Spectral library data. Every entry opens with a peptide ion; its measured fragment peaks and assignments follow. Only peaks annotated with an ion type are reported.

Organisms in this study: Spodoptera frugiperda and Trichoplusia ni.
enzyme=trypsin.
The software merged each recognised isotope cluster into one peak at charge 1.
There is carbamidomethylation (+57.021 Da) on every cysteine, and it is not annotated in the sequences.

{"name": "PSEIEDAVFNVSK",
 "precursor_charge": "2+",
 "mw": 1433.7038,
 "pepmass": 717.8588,
 "mz": [120.081, 129.102, 130.086, 147.113, 157.097, 167.082, 185.092, 187.072, 215.139, 217.082, 234.145, 243.134, 262.119, 286.138, 296.124, 314.135, 447.257, 594.326, 879.455, 1008.500, 1337.656],
 "h": [53, 58, 25, 51, 61, 58, 64, 69, 26, 28, 55, 23, 32, 24, 94, 100, 29, 58, 27, 42, 25],
 "ann": ["F immonium", "y1-H2O", "y1-NH3", "y1", "a2", "b2-H2O", "b2", "internal DA", "internal EI-CO", "internal SE", "y2", "internal EI", "internal FN", "a3", "b3-H2O", "b3", "y4", "y5", "y8", "y9", "y12"]}
Assignment confidence: near certain, 99%